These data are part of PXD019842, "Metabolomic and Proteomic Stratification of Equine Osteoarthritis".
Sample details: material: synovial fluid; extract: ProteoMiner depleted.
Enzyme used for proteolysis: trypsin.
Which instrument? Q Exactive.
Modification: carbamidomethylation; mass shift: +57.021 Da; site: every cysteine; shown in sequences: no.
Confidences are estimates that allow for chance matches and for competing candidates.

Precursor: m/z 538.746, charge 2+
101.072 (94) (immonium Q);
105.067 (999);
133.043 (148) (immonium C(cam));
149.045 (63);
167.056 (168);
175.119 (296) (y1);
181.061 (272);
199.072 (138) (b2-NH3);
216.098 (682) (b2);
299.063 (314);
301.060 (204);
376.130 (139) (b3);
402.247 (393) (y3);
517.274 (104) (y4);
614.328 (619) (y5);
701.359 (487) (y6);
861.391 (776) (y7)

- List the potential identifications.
  * SQCSPDVQR (0.99)